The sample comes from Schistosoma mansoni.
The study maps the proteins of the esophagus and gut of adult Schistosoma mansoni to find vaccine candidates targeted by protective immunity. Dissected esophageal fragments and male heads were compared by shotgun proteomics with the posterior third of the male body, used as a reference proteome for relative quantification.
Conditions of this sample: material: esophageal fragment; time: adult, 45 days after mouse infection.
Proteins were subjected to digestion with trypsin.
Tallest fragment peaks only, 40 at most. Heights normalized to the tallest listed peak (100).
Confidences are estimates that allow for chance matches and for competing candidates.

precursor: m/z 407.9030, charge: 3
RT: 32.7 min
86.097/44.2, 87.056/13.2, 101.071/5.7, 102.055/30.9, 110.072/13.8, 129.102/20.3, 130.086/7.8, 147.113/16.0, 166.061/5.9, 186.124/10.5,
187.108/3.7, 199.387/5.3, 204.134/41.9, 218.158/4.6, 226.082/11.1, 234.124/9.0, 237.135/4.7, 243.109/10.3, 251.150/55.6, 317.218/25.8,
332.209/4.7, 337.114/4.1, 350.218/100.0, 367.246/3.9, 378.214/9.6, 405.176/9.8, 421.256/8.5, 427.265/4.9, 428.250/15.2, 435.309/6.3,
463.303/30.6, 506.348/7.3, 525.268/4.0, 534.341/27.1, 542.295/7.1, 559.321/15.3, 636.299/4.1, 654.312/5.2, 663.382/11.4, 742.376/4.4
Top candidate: LHVIAENQLGK
Est. probability: 99%
Competing matches: none
Mods: none | Theoretical neutral mass: 1220.6877 Da | Intensity explained: 88% | Bonds covered: 8 of 10 | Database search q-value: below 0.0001 | Species: Schistosoma mansoni | Measured neutral mass: 1220.687 Da
Peak annotations:
86.097/44.2 immonium L/I, 87.056/13.2 immonium N, 101.071/5.7 immonium Q, 102.055/30.9 immonium E, 110.072/13.8 immonium H, 129.102/20.3 y1-H2O, 130.086/7.8 y1-NH3, 147.113/16.0 y1, 166.061/5.9 n/a, 186.124/10.5 y2-H2O,
187.108/3.7 y2-NH3, 199.387/5.3 n/a, 204.134/41.9 y2, 218.158/4.6 n/a, 226.082/11.1 n/a, 234.124/9.0 n/a, 237.135/4.7 HV internal, 243.109/10.3 NQ internal, 251.150/55.6 b2, 317.218/25.8 y3,
332.209/4.7 b3-H2O, 337.114/4.1 n/a, 350.218/100.0 b3, 367.246/3.9 n/a, 378.214/9.6 n/a, 405.176/9.8 n/a, 421.256/8.5 HVIA internal, 427.265/4.9 y4-H2O, 428.250/15.2 y4-NH3, 435.309/6.3 a4,
463.303/30.6 b4, 506.348/7.3 a5, 525.268/4.0 n/a, 534.341/27.1 b5, 542.295/7.1 y5-NH3, 559.321/15.3 y5, 636.299/4.1 n/a, 654.312/5.2 n/a, 663.382/11.4 b6, 742.376/4.4 y7-NH3